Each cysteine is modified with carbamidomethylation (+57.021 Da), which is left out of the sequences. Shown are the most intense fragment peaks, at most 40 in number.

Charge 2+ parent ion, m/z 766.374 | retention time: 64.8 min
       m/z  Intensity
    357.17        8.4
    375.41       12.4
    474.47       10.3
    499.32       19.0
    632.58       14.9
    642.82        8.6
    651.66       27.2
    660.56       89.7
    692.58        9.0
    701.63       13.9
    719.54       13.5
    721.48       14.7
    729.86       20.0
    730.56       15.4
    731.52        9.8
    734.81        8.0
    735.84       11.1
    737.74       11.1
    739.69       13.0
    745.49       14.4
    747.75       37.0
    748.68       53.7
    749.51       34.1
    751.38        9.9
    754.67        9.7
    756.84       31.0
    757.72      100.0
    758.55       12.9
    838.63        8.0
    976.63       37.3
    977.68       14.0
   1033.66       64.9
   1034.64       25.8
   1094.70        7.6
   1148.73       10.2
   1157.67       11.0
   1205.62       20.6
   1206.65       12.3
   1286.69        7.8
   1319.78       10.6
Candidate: LVNGDGPCSGTVEVK [near certain, 99%]
Mods: only the fixed ones; Calculated mass: 1530.7348 Da; Share of listed intensity explained: 58%; Backbone bonds with an ion: 10 of 14; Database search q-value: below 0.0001; Protein: Scavenger receptor cysteine-rich type 1 protein M160 (CD163L1, Q9NR16); Position in protein: 50-64; Organism: Homo sapiens; Measured neutral mass: 1530.733 Da; Order not fixed by the main ion series: L1-V2, P7-C8, G10-T11, V14-K15
Fragment ions: 375.41 (y3), 474.47 (y4), 499.32 (b5), 632.58 (y6), 651.66 (y13-H2O 2+), 660.56 (y13 2+), 719.54 (y7), 757.72 (prec-H2O 2+), 976.63 (y9), 977.68 (y9 iso1), 1033.66 (y10), 1034.64 (y10 iso1), 1148.73 (y11), 1157.67 (b12), 1205.62 (y12), 1206.65 (y12 iso1), 1286.69 (b13), 1319.78 (y13)

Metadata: The sample under study is from Homo sapiens. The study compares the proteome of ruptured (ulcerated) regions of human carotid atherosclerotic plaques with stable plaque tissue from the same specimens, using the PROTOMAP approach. Proteins were digested with trypsin. The fragmentation method was CID. Fragment m/z values are accurate only to about 0.5.